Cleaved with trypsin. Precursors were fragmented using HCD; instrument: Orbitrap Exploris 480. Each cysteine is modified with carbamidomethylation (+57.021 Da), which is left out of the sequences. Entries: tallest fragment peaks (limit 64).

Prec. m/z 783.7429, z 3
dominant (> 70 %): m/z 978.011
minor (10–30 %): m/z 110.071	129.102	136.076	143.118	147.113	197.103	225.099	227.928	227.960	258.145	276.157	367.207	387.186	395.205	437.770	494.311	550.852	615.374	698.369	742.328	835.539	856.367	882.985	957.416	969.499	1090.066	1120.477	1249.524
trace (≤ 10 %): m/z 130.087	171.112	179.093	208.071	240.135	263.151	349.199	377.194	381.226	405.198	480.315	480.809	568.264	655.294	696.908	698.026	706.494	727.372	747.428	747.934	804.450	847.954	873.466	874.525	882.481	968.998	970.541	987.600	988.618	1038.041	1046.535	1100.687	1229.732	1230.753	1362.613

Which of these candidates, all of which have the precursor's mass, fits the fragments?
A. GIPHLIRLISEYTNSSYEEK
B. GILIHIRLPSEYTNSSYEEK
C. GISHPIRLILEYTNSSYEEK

C (GISHPIRLILEYTNSSYEEK).

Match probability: 99%
Peak labels: 110.071 (immonium H); 129.102 (y1-H2O); 130.087 (y1-NH3); 136.076 (immonium Y); 143.118 (a2); 147.113 (y1); 171.112 (b2); 197.103 (internal-SH-CO); 225.099 (internal-SH); 240.135 (b3-H2O); 258.145 (b3); 276.157 (y2); 367.207 (a4); 377.194 (b4-H2O); 381.226 (b7²⁺); 387.186 (y3-H2O); 395.205 (b4); 405.198 (y3); 437.770 (b8²⁺); 494.311 (b9²⁺); 550.852 (b10²⁺); 568.264 (y4); 615.374 (b11²⁺); 655.294 (y5); 696.908 (b12²⁺); 698.026 (y17³⁺); 706.494 (internal-PIRLIL); 742.328 (y6); 747.428 (b13²⁺); 747.934 (b13²⁺ iso1); 804.450 (b14²⁺); 847.954 (b15²⁺); 856.367 (y7); 874.525 (b8); 882.481 (b16-H2O²⁺); 882.985 (b16-H2O²⁺ iso1); 957.416 (y8); 968.998 (y16-H2O²⁺); 969.499 (y16-NH3²⁺); 978.011 (y16²⁺); 987.600 (b9); 1038.041 (y17-NH3²⁺); 1046.535 (y17²⁺); 1090.066 (y18²⁺); 1100.687 (b10); 1120.477 (y9); 1229.732 (b11); 1249.524 (y10); 1362.613 (y11)